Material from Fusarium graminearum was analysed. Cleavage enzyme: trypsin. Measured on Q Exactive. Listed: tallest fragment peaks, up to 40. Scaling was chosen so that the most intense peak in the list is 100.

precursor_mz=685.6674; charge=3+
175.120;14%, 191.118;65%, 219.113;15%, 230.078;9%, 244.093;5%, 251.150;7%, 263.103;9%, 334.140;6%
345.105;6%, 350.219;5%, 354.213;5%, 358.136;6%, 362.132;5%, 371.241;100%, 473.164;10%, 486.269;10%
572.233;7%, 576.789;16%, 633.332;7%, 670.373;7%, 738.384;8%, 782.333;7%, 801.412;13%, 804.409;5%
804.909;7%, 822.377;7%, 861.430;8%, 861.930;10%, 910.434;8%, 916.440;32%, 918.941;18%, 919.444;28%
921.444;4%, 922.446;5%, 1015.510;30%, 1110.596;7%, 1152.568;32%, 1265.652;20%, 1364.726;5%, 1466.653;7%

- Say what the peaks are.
  175.120 y1; 371.241 y3; 486.269 y4; 801.412 y7; 916.440 y8; 1015.510 y9; 1152.568 y10; 576.789 y10++; 1265.652 y11; 633.332 y11++; 1364.726 y12; 804.409 y14++; 861.430 y15++; 918.941 y16++; 219.113 b2; 334.140 b3; 354.213 y3-NH3; 738.384 y13-NH3++; 910.434 y16-NH3++; 191.118 a2; 230.078 int DN; 244.093 int DQ; 251.150 int LH; 263.103 int FD; 345.105 int DND; 350.219 int VLH; 358.136 int NDQ; 473.164 int DNDQ; 804.909 y14++ iso1; 861.930 y15++ iso1; 919.444 y16++ iso1

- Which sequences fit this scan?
  AFDNDQVLHVDDSIDPVR 99%

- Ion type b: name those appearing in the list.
  b2 and b3.

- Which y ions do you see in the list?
  y1, y3, y4, y7, y8, y9, y10, y11, y12, y14, y15 and y16.

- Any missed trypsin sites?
  Missed cleavages: none.

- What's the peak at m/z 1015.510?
  The signal at m/z 1015.510 is annotated y9: the last 9 residues (VDDSIDPVR), charge 1+.